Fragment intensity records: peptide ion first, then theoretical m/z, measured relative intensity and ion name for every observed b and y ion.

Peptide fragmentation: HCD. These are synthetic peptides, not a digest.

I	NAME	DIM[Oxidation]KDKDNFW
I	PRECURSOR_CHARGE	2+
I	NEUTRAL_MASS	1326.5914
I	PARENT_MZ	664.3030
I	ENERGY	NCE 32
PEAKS
205.10 (100.0) <y1>
229.12 (61.0) <b2>
352.17 (58.5) <y2>
376.15 (31.7) <b3>
466.21 (9.8) <y3>
488.72 (13.4) <b8++>
550.25 (59.8) <y8++>
562.26 (19.5) <b9++>
606.79 (18.3) <y9++>
619.28 (19.5) <b5>
709.33 (14.6) <y5>
824.36 (42.7) <y6>
862.40 (11.0) <b7>
952.45 (64.6) <y7>
976.44 (31.7) <b8>
1099.49 (26.8) <y8>
1123.51 (14.6) <b9>
//

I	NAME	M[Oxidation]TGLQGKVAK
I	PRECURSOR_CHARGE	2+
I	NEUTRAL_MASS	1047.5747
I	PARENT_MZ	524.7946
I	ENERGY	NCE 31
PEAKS
147.11 (71.0) <y1>
218.15 (48.0) <y2>
249.09 (76.0) <b2>
306.11 (12.0) <b3>
317.22 (25.0) <y3>
400.75 (21.0) <y8++>
419.20 (8.0) <b4>
502.33 (53.0) <y5>
547.25 (7.0) <b5>
630.39 (60.0) <y6>
732.37 (7.0) <b7>
743.48 (22.0) <y7>
800.50 (100.0) <y8>
831.44 (25.0) <b8>
901.55 (30.0) <y9>
902.48 (29.0) <b9>
//

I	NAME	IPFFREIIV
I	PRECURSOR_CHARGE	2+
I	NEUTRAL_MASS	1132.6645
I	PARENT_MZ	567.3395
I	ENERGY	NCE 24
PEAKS
118.09 (5.0) <y1>
211.14 (9.0) <b2>
231.17 (11.0) <y2>
358.21 (2.0) <b3>
395.72 (5.0) <b6++>
452.26 (34.0) <b7++>
462.27 (3.0) <y7++>
508.80 (41.0) <b8++>
510.80 (100.0) <y8++>
629.40 (2.0) <y5>
776.47 (6.0) <y6>
790.42 (7.0) <b6>
903.51 (24.0) <b7>
923.53 (24.0) <y7>
1016.59 (8.0) <b8>
1020.59 (22.0) <y8>
//

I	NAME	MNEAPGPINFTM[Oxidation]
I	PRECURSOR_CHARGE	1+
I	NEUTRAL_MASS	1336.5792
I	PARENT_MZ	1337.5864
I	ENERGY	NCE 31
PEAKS
166.05 (3.0) <y1>
246.09 (5.0) <b2>
267.10 (10.0) <y2>
375.13 (8.0) <b3>
414.17 (3.0) <y3>
446.17 (6.0) <b4>
528.21 (7.0) <y4>
543.22 (1.0) <b5>
600.24 (3.0) <b6>
738.35 (19.0) <y6>
795.37 (5.0) <y7>
892.42 (100.0) <y8>
924.42 (4.0) <b9>
963.46 (6.0) <y9>
1071.49 (3.0) <b10>
//

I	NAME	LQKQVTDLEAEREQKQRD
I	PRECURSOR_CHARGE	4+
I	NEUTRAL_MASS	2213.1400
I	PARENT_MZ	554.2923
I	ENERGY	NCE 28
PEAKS
242.15 (39.4) <b2>
299.19 (6.1) <b5++>
320.51 (6.1) <y7+++>
337.68 (6.1) <y5++>
349.71 (12.1) <b6++>
370.24 (3.0) <b3>
387.20 (3.0) <y9+++>
407.23 (30.3) <b7++>
418.20 (3.0) <y3>
430.21 (12.1) <y10+++>
463.77 (9.1) <b8++>
467.91 (33.3) <y11+++>
480.25 (6.1) <y7++>
498.30 (9.1) <b4>
506.25 (12.1) <y12+++>
528.29 (6.1) <b9++>
539.93 (18.2) <y13+++>
544.78 (18.2) <y8++>
546.30 (6.1) <y4>
572.96 (3.0) <y14+++>
580.29 (90.9) <y9++>
597.37 (9.1) <b5>
615.64 (3.0) <y15+++>
644.82 (100.0) <y10++>
658.34 (78.8) <y16+++>
701.03 (15.1) <y17+++>
701.36 (54.5) <y11++>
758.87 (51.5) <y12++>
809.40 (24.2) <y13++>
813.45 (12.1) <b7>
858.93 (6.1) <y14++>
922.96 (9.1) <y15++>
//

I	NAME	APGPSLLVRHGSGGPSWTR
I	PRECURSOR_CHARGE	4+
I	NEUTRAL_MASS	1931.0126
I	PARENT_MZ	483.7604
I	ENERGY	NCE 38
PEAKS
169.10 (20.0) <b2>
175.12 (45.0) <y1>
226.12 (4.0) <b3>
276.17 (27.0) <y2>
323.67 (15.0) <y5++>
462.25 (53.0) <y3>
521.25 (3.0) <y10++>
549.28 (100.0) <y4>
615.34 (3.0) <b13++>
643.85 (10.0) <b14++>
646.33 (22.0) <y5>
648.83 (19.0) <y12++>
703.35 (4.0) <y6>
705.37 (35.0) <y13++>
760.37 (12.0) <y7>
761.92 (20.0) <y14++>
805.43 (44.0) <y15++>
847.41 (4.0) <y8>
882.47 (14.0) <y17++>
904.43 (8.0) <y9>
1041.49 (9.0) <y10>
//

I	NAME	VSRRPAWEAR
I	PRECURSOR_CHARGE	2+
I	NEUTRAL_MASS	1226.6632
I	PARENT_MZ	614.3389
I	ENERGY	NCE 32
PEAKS
175.12 (77.5) <y1>
246.16 (100.0) <y2>
343.21 (20.0) <b3>
443.24 (11.2) <y7++>
499.31 (16.2) <b4>
521.29 (8.8) <y8++>
527.28 (12.5) <b9++>
729.37 (43.8) <y6>
853.48 (6.2) <b7>
885.47 (11.2) <y7>
982.52 (38.7) <b8>
1053.56 (13.7) <b9>
//

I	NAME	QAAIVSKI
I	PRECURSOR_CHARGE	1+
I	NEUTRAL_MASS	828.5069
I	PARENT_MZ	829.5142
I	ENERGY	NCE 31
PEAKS
200.10 (42.0) <b2>
260.20 (20.0) <y2>
271.14 (100.0) <b3>
347.23 (33.0) <y3>
384.22 (89.0) <b4>
446.30 (38.0) <y4>
483.29 (27.0) <b5>
559.38 (15.0) <y5>
570.32 (9.0) <b6>
630.42 (11.0) <y6>
698.42 (7.0) <b7>
701.46 (3.0) <y7>
//